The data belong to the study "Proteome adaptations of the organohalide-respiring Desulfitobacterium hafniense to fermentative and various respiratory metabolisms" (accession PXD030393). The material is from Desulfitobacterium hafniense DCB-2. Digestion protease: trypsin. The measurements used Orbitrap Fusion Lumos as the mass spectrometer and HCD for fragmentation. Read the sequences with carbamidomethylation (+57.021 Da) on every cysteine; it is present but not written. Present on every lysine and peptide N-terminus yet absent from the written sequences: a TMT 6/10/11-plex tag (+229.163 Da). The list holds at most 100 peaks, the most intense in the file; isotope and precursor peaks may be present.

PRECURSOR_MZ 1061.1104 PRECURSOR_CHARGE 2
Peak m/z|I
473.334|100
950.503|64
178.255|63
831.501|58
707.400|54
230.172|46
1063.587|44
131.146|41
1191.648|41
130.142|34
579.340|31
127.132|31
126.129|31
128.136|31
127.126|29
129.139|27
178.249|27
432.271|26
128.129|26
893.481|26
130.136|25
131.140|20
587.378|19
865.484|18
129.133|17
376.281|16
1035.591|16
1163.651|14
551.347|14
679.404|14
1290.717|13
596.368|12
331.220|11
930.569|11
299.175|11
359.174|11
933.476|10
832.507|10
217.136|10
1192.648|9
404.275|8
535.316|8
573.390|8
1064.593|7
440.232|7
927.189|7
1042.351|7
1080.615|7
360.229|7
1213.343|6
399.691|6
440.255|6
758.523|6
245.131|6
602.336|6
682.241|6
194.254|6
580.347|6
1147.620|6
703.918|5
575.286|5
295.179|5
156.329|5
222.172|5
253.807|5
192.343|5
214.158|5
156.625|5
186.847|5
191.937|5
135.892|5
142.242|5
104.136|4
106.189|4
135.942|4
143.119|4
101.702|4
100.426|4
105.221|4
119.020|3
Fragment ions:
- y2, 473.334
- b6, 950.503
- y5, 831.501
- b4, 707.400
- cleaved tag, 230.172
- b7, 1063.587
- tag reporter, 131.146
- b8, 1191.648
- tag reporter, 130.142
- b3, 579.340
- tag reporter, 127.132
- tag reporter, 126.129
- tag reporter, 128.136
- tag reporter, 127.126
- tag reporter, 129.139
- b2, 432.271
- tag reporter, 128.129
- b5, 893.481
- tag reporter, 130.136
- tag reporter, 131.140
- y3, 587.378
- a5, 865.484
- tag reporter, 129.133
- y1, 376.281
- a7, 1035.591
- a8, 1163.651
- a3, 551.347
- a4, 679.404
- b9, 1290.717
- b1, 331.220
- y6, 930.569
- int GIQ, 299.175
- int PFN, 359.174
- b6-NH3, 933.476
- y5 isotope, 832.507
- int PF-CO, 217.136
- b8 isotope, 1192.648
- a2, 404.275
- b7 isotope, 1064.593
- int PF, 245.131
- b3 isotope, 580.347
Match: TTFQWGIQVPFNPK, 99%
PTMs: only the fixed ones; Theoretical neutral mass: 2120.1824 Da; Bonds covered: 12 of 13; Protein match: Methionine--tRNA ligase (metG, B8FY31); Protein positions: 206-219; Organism: Desulfitobacterium hafniense; Order not shown by the fragments: P10-F11